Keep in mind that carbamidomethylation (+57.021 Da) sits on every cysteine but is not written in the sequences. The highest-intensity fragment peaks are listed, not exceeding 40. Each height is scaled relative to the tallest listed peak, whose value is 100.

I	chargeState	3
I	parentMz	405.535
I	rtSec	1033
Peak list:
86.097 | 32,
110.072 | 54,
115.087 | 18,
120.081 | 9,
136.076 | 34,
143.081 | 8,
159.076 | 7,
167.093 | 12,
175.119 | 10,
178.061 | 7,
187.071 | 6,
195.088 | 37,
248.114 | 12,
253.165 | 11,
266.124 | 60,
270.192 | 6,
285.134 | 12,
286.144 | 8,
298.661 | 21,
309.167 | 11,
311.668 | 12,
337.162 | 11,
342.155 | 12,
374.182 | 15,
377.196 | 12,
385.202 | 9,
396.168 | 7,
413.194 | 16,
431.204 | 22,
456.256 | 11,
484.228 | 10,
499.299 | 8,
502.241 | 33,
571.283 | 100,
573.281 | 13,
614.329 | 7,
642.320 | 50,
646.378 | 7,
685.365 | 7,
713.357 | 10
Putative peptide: LRDADAAAGHFA 99%
Modifications: none | Formula: C52H79N17O17 | Cleavages seen: 7 of 11 | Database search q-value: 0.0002 | Precursor neutral mass: 1213.583 Da | Termini: one end was not made by the enzyme
Ion assignments:
mz,ion
86.097,imm L/I
110.072,imm H
115.087,internal-AA-28
120.081,imm F
143.081,internal-AA
159.076,internal-DA-28
167.093,internal-GH-28
187.071,internal-DA
195.088,internal-GH
253.165,b2-17
266.124,internal-AGH
270.192,b2
285.134,internal-HF
286.144,b5^2+
337.162,internal-AAGH
342.155,internal-GHF
374.182,y3
413.194,y4-18
431.204,y4
456.256,b4
502.241,y5
571.283,b5
573.281,y6
614.329,a6
642.320,b6
685.365,a7
713.357,b7

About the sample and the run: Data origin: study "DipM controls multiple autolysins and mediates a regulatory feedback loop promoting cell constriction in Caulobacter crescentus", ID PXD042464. The sample comes from Caulobacter vibrioides. Sample conditions: strain: NA1000 derivative; material: cells; extract: anti-FLAG co-immunoprecipitation after formaldehyde crosslinking. Cleavage enzyme: trypsin. Fragmentation: HCD; instrument: Q Exactive Plus.